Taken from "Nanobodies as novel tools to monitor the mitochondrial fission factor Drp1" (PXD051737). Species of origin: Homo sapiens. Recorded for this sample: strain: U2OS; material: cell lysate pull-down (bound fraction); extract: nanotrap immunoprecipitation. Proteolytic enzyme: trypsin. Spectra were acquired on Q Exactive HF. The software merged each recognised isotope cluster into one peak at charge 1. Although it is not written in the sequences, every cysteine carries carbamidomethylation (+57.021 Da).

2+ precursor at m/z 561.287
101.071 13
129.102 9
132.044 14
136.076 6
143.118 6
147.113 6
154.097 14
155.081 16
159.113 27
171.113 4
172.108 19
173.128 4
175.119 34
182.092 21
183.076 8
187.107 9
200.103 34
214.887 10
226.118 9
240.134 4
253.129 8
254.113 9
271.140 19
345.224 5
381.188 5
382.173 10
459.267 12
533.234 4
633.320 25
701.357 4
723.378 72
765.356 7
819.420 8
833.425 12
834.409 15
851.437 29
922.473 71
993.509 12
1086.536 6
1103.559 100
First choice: QAAQYTNAVR [almost certain, 99%]
Modifications: none; Elemental formula: C47H76N16O16; Calculated mass: 1120.5625 Da; Share of listed intensity explained: 61%; Bond coverage: 7 of 9; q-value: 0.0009; Taxon: Homo sapiens; Specificity: one end was not made by the enzyme
Peak annotations: a1 (101.071); immonium Y (136.076); int. AV-28 (143.118); int. AV (171.113); a2 (172.108); y1 (175.119); b2-18 (182.092); b2-17 (183.076); b2 (200.103); b3-18 (253.129); b3-17 (254.113); b3 (271.140); y3 (345.224); b4-18 (381.188); b4-17 (382.173); y4 (459.267); y6 (723.378); y7-18 (833.425); y7-17 (834.409); y7 (851.437); y8 (922.473); y9 (993.509)